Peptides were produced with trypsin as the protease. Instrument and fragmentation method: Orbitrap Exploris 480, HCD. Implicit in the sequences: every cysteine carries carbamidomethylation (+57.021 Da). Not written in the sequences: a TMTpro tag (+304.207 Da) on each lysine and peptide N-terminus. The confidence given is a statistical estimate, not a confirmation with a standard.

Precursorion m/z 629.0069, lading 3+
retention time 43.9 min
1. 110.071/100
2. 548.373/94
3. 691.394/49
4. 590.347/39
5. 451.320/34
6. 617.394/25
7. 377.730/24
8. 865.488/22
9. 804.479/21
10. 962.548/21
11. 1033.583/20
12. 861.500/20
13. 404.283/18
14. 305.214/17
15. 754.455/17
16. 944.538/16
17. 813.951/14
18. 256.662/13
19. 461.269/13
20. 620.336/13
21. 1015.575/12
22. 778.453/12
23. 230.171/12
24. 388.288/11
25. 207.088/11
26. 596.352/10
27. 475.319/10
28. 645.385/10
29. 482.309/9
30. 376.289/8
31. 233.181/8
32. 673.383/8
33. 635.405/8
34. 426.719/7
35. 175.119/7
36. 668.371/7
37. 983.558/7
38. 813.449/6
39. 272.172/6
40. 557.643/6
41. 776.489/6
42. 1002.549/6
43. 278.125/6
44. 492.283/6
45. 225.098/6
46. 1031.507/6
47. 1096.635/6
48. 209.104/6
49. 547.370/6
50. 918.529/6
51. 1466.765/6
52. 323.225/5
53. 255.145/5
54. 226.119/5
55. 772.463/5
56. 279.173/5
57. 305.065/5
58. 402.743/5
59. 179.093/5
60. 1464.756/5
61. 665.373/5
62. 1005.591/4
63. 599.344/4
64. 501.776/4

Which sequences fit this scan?
VADTLGTAHS(+79.97)PK
Match confidence: 99%

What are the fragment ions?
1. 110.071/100 [imm. H]
2. 548.373/94 [y2]
3. 691.394/49 [b4]
4. 590.347/39 [b3]
5. 451.320/34 [y1]
6. 617.394/25 [y3-H3PO4]
7. 377.730/24 [y4-H3PO4++]
8. 865.488/22 [unknown]
9. 804.479/21 [b5]
10. 962.548/21 [b7]
11. 1033.583/20 [b8]
12. 861.500/20 [b6]
13. 404.283/18 [b1]
14. 305.214/17 [whole tag]
15. 754.455/17 [y4-H3PO4]
16. 944.538/16 [b7-H2O]
17. 813.951/14 [unknown]
18. 256.662/13 [unknown]
19. 461.269/13 [unknown]
20. 620.336/13 [b10-H3PO4++]
21. 1015.575/12 [b8-H2O]
22. 778.453/12 [unknown]
23. 230.171/12 [unknown]
24. 388.288/11 [unknown]
25. 207.088/11 [unknown]
26. 596.352/10 [precursor-H3PO4+++]
27. 475.319/10 [b2]
28. 645.385/10 [unknown]
29. 482.309/9 [unknown]
30. 376.289/8 [a1]
31. 233.181/8 [unknown]
32. 673.383/8 [b4-H2O]
33. 635.405/8 [unknown]
34. 426.719/7 [y4++]
35. 175.119/7 [unknown]
36. 668.371/7 [unknown]
37. 983.558/7 [y7-H3PO4]
38. 813.449/6 [unknown]
39. 272.172/6 [unknown]
40. 557.643/6 [unknown]
41. 776.489/6 [a5]
42. 1002.549/6 [unknown]
43. 278.125/6 [unknown]
44. 492.283/6 [y7-H3PO4++]
45. 225.098/6 [unknown]
46. 1031.507/6 [unknown]
47. 1096.635/6 [y8-H3PO4]
48. 209.104/6 [int(AH)]
49. 547.370/6 [unknown]
50. 918.529/6 [unknown]
51. 1466.765/6 [unknown]
52. 323.225/5 [unknown]
53. 255.145/5 [unknown]
54. 226.119/5 [unknown]
55. 772.463/5 [unknown]
56. 279.173/5 [unknown]
57. 305.065/5 [int(HS(+79.97))]
58. 402.743/5 [unknown]
59. 179.093/5 [unknown]
60. 1464.756/5 [unknown]
61. 665.373/5 [unknown]
62. 1005.591/4 [a8]
63. 599.344/4 [y9-H3PO4++]
64. 501.776/4 [unknown]

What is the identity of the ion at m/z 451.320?
Ion: y1. m/z: 451.320. Corresponds to the last residue (K), charge 1+.

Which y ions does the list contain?
y1, y2 and y4.

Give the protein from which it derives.
Probable E3 ubiquitin-protein ligase IRF2BPL (IRF2BPL, Q9H1B7), residues 630 to 641.